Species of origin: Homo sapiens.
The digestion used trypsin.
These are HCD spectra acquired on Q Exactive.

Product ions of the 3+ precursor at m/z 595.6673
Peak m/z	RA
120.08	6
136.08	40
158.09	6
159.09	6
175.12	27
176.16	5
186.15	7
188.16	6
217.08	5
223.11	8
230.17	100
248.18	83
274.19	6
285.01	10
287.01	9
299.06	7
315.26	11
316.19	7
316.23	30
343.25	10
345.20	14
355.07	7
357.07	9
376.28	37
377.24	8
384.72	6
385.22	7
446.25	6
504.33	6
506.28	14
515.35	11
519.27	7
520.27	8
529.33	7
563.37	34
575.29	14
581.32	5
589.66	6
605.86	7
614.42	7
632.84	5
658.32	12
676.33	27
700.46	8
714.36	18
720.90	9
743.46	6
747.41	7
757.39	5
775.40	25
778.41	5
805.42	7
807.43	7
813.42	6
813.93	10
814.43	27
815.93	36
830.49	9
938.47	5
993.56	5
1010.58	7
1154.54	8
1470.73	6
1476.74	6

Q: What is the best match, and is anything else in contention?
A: [+229.1629]-DTETVYSEVRK[+229.1629]
Reliability: almost certain

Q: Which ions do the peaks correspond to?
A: Y immonium = 136.08, intact tag = 230.17, y3++ = 316.23, b1 = 345.20, y1 = 376.28, int. EVR = 385.22, b2 = 446.25, y2-NH3 = 515.35, b3 = 575.29, p-H2O+++ = 589.66, y8++ = 605.86, y3-NH3 = 614.42, b4-H2O = 658.32, b4 = 676.33, y10++ = 720.90, y4-NH3 = 743.46, a5 = 747.41, b5-H2O = 757.39, b5 = 775.40, y5-NH3 = 830.49, b6 = 938.47, y6-NH3 = 993.56, y6 = 1010.58, b8 = 1154.54